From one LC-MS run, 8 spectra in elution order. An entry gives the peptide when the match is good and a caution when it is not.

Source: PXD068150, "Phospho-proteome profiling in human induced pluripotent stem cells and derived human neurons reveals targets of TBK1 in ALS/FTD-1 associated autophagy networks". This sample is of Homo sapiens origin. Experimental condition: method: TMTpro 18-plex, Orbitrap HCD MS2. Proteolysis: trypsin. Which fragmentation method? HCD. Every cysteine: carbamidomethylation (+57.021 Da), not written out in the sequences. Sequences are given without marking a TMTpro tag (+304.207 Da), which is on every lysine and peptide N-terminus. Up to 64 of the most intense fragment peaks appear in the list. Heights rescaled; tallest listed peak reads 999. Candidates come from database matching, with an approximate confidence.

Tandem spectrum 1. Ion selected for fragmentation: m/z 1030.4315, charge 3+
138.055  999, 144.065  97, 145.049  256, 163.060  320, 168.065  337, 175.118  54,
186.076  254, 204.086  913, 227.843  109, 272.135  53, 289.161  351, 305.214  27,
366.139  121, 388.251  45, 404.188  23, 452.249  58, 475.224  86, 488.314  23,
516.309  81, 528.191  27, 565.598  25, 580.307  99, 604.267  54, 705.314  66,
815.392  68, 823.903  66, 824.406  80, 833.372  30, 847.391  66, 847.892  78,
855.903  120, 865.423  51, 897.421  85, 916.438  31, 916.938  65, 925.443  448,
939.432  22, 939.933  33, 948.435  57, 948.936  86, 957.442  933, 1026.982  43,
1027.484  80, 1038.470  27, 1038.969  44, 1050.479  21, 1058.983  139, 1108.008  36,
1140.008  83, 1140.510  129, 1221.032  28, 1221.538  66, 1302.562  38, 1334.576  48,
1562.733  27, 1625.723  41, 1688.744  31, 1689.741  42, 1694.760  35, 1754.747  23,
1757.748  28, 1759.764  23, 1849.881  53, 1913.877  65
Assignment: M(+15.99)QPSN(+1378.48)QTEADNR
Estimated probability: 90%
Next best: none
Calculated mass: 3088.2720 Da
Share of listed intensity explained: 67%
Protein's organism: Homo sapiens
Fragment assignments: HexNAc fragment oxonium = 138.055; Y1^2 = 957.442; HexNAc oxonium = 204.086; y2 = 289.161; HexNAc-2H2O oxonium = 168.065; HexNAc-H2O oxonium = 186.076; Y2^2 = 1058.983; Y3^2 M+1 = 1140.510; HexHexNAc oxonium = 366.139; Y0^2 = 855.903; b2 = 580.307; HexNAc fragment oxonium = 144.065; y4 = 475.224; Y3^2 = 1140.008; b2-CH4SO = 516.309; y6 = 705.314; Y4^2 M+1 = 1221.538; Y1 = 1913.877; b1 = 452.249; y1 = 175.118; y5 = 604.267; y2-NH3 = 272.135; y7 = 833.372; Y4^2 = 1221.032; Hex2HexNAc oxonium = 528.191; intact tag = 305.214; y3 = 404.188

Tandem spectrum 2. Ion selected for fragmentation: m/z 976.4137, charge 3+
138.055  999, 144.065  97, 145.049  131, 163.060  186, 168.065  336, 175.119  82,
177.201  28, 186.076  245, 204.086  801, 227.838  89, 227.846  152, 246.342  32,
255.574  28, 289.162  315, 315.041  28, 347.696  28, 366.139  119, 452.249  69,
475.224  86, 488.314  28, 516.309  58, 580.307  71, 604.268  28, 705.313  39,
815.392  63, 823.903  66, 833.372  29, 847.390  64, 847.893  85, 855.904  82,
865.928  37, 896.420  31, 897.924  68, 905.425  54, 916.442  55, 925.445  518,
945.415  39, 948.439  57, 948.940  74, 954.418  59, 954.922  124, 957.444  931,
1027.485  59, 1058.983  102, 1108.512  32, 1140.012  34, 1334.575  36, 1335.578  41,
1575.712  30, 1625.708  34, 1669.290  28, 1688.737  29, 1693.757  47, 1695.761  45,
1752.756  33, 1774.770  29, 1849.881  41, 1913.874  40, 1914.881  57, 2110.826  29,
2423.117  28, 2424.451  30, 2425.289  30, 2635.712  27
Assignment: M(+15.99)QPSN(+1216.42)QTEADNR
Estimated probability: 90%
Next best: none
Calculated mass: 2926.2192 Da
Share of listed intensity explained: 63%
Protein's organism: Homo sapiens
Fragment assignments: HexNAc fragment oxonium = 138.055; Y1^2 = 957.444; HexNAc oxonium = 204.086; HexNAc-2H2O oxonium = 168.065; y2 = 289.162; HexNAc-H2O oxonium = 186.076; HexHexNAc oxonium = 366.139; Y2^2 = 1058.983; HexNAc fragment oxonium = 144.065; y4 = 475.224; y1 = 175.119; Y0^2 = 855.904; b2 = 580.307; b1 = 452.249; b2-CH4SO = 516.309; Y1 M+1 = 1914.881; Y1 = 1913.874; y6 = 705.313; Y3^2 = 1140.012; y7 = 833.372; y5 = 604.268

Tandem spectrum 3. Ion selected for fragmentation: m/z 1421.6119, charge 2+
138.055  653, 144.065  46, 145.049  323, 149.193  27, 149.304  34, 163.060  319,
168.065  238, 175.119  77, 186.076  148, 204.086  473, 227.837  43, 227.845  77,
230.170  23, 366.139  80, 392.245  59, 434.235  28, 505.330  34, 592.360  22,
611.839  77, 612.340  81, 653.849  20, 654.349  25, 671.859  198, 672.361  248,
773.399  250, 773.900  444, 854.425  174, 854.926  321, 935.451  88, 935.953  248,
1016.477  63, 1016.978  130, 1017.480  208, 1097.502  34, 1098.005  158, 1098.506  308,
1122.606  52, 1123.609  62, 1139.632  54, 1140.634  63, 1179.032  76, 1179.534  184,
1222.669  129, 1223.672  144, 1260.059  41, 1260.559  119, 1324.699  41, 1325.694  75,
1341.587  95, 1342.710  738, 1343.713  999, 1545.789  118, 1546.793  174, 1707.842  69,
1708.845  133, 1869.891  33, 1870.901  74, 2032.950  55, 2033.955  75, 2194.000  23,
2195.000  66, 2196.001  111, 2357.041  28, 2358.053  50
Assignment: SLSN(+1702.58)STAR
Estimated probability: 90%
Next best: none
Calculated mass: 2841.2080 Da
Share of listed intensity explained: 66%
Protein's organism: Homo sapiens
Fragment assignments: Y1 M+1 = 1343.713; Y1 = 1342.710; HexNAc fragment oxonium = 138.055; HexNAc oxonium = 204.086; Y2^2 M+1 = 773.900; Y3^2 M+1 = 854.926; Y2^2 = 773.399; Y1^2 M+1 = 672.361; HexNAc-2H2O oxonium = 168.065; Y5^2 M+2 = 1017.480; Y1^2 = 671.859; Y3^2 = 854.425; Y2 M+1 = 1546.793; HexNAc-H2O oxonium = 186.076; Y3 M+1 = 1708.845; Y5^2 M+1 = 1016.978; Y2 = 1545.789; Y4^2 = 935.451; HexHexNAc oxonium = 366.139; y1 = 175.119; Y3 = 1707.842; Y0 M+1 = 1140.634; Y5^2 = 1016.477; b1 = 392.245; Y0 = 1139.632; HexNAc fragment oxonium = 144.065; b2 = 505.330; Y4 = 1869.891; y4 = 434.235; b3 = 592.360

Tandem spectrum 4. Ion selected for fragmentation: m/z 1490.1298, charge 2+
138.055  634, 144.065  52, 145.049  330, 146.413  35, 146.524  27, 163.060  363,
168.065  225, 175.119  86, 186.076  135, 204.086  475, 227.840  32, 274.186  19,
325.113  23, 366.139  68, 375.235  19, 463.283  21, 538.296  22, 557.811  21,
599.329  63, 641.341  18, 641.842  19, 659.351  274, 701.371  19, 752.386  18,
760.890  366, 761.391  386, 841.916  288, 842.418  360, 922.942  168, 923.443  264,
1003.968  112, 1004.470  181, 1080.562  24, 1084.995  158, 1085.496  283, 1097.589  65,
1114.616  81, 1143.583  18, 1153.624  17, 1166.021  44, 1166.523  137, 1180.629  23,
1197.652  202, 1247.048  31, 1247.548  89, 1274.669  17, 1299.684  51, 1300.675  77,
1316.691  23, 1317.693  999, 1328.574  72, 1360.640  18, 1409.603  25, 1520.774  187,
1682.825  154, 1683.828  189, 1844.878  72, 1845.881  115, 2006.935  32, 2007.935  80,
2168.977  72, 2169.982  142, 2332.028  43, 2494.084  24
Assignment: GTN(+1864.63)YTVR
Estimated probability: 90%
Next best: none
Calculated mass: 2978.2445 Da
Share of listed intensity explained: 69%
Protein's organism: Homo sapiens
Fragment assignments: Y1 = 1317.693; HexNAc fragment oxonium = 138.055; HexNAc oxonium = 204.086; Y2^2 M+1 = 761.391; Y2^2 = 760.890; Y3^2 M+1 = 842.418; Y3^2 = 841.916; Y1^2 = 659.351; Y4^2 M+1 = 923.443; HexNAc-2H2O oxonium = 168.065; Y3 M+1 = 1683.828; Y2 = 1520.774; Y5^2 M+1 = 1004.470; Y4^2 = 922.942; Y3 = 1682.825; HexNAc-H2O oxonium = 186.076; Y4 M+1 = 1845.881; Y5^2 = 1003.968; y1 = 175.119; Y0 = 1114.616; Y4 = 1844.878; HexHexNAc oxonium = 366.139; HexNAc fragment oxonium = 144.065; Y5 = 2006.935; y4 = 538.296; Y0^2 = 557.811; b2 = 463.283; y2 = 274.186; y3 = 375.235

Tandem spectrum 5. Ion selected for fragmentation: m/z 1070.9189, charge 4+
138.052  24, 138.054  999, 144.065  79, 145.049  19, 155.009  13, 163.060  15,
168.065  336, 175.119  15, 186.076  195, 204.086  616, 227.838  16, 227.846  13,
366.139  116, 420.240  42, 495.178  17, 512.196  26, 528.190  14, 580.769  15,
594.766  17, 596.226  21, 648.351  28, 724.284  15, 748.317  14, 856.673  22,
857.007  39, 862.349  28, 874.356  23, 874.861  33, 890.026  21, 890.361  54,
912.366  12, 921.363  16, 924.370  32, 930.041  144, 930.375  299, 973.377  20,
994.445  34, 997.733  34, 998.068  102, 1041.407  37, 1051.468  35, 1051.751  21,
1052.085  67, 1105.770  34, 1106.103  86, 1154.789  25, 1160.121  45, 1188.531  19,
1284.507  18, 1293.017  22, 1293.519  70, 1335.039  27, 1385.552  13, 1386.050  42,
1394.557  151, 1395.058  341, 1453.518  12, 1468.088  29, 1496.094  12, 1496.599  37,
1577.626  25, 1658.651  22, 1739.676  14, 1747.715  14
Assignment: DVECGEGHFCHDNQTCCR, glycosylated (about 1696 Da of glycan, composition uncertain)
Estimated probability: 90%
Next best: none
Fragment assignments: HexNAc fragment oxonium = 138.054; HexNAc oxonium = 204.086; Y1^2 M+1 = 1395.058; HexNAc-2H2O oxonium = 168.065; Y1^3 M+1 = 930.375; HexNAc-H2O oxonium = 186.076; Y1^2 = 1394.557; Y1^3 = 930.041; HexHexNAc oxonium = 366.139; Y2^3 M+1 = 998.068; Y4^3 M+1 = 1106.103; HexNAc fragment oxonium = 144.065; Y3^3 M+1 = 1052.085; b1 = 420.240; Y2^2 M+1 = 1496.599; b7 = 1051.468; Y4^3 = 1105.770; b6 = 994.445; Y2^3 = 997.733; b12^2 M+1 = 874.861; Y0^3 = 862.349; b3 = 648.351; HexHexNAcFuc oxonium = 512.196; b12^2 = 874.356; Y0^2 = 1293.017; y4 = 596.226; Y3^3 = 1051.751; b8 = 1188.531; b8^2 = 594.766; y3 = 495.178; y1 = 175.119; y5 = 724.284; Hex2HexNAc oxonium = 528.190; b12 = 1747.715; b10^2 = 748.317; Y2^2 = 1496.094

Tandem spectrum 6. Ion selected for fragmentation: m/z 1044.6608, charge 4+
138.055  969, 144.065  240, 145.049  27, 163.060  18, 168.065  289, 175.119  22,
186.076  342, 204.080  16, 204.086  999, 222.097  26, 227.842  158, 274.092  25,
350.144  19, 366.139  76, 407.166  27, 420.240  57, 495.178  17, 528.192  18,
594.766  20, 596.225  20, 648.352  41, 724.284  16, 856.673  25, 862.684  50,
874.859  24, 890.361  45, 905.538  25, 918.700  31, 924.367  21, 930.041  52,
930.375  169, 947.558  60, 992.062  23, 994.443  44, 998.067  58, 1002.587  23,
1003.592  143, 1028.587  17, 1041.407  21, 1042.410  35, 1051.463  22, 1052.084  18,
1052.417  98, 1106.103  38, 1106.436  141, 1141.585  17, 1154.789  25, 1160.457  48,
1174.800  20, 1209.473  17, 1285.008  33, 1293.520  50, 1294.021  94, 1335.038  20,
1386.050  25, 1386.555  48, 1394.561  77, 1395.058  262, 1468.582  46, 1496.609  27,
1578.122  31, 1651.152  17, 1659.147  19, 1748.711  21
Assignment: not identified

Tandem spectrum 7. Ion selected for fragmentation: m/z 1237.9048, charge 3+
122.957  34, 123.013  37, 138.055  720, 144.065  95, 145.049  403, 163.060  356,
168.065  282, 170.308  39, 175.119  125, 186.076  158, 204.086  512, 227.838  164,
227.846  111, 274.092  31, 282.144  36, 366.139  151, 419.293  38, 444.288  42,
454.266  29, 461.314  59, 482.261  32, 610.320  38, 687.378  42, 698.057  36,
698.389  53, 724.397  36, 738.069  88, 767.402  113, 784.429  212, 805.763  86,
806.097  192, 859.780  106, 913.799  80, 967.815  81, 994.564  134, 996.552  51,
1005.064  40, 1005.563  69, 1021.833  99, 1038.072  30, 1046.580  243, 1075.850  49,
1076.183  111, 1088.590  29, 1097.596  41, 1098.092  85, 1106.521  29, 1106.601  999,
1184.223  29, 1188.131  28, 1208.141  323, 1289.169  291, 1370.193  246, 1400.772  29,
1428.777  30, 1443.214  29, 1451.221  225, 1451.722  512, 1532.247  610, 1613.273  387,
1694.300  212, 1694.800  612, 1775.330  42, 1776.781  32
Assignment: RPNQSQPLPPSSLQR with an N-glycan of about 1703 Da, composition not settled
Estimated probability: 90%
Next best: none
Fragment assignments: Y1^2 = 1106.601; HexNAc fragment oxonium = 138.055; Y5^2 M+1 = 1451.722; HexNAc oxonium = 204.086; Y2^2 = 1208.141; Y3^2 = 1289.169; HexNAc-2H2O oxonium = 168.065; Y4^2 = 1370.193; Y5^2 = 1451.221; y7 = 784.429; Y2^3 M+1 = 806.097; HexNAc-H2O oxonium = 186.076; HexHexNAc oxonium = 366.139; y9 = 994.564; y1 = 175.119; y7-NH3 = 767.402; Y3^3 = 859.780; HexNAc fragment oxonium = 144.065; Y1^3 = 738.069; Y2^3 = 805.763; Y5^3 = 967.815; Y4^3 = 913.799; Y0^2 M+1 = 1005.563; b1 = 461.314; y6 = 687.378; Y0^2 = 1005.064; PPSSLQ internal = 610.320; PPS internal = 282.144; PPSSL internal = 482.261

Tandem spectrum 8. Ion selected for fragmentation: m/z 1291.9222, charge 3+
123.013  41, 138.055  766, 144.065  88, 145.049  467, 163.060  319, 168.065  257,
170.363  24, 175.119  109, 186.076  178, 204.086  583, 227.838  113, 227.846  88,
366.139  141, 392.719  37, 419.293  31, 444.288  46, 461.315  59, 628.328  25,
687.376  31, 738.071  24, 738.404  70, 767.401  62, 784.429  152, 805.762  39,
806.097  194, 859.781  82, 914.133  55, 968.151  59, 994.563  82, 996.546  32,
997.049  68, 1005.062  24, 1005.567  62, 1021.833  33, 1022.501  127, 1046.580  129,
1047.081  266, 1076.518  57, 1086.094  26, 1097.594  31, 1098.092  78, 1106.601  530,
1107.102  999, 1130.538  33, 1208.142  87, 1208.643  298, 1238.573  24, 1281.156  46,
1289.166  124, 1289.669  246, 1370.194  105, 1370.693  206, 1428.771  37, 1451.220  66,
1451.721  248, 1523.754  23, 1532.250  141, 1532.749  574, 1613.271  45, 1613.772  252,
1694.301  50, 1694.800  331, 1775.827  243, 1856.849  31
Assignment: RPN(+1864.63)QSQPLPPSSLQR
Estimated probability: 90%
Next best: none
Calculated mass: 3872.7480 Da
Share of listed intensity explained: 51%
Protein's organism: Homo sapiens
Fragment assignments: Y1^2 M+1 = 1107.102; HexNAc fragment oxonium = 138.055; HexNAc oxonium = 204.086; Y1^2 = 1106.601; HexNAc-2H2O oxonium = 168.065; Y3^2 M+1 = 1289.669; Y4^2 M+1 = 1370.693; HexNAc-H2O oxonium = 186.076; y7 = 784.429; HexHexNAc oxonium = 366.139; Y3^2 = 1289.166; y1 = 175.119; Y4^2 = 1370.194; HexNAc fragment oxonium = 144.065; Y2^2 = 1208.142; Y3^3 = 859.781; y9 = 994.563; Y5^2 = 1451.220; y7-NH3 = 767.401; b1 = 461.315; Y2^3 = 805.762; y7^2 = 392.719; y6 = 687.376; Y0^2 = 1005.062; Y1^3 = 738.071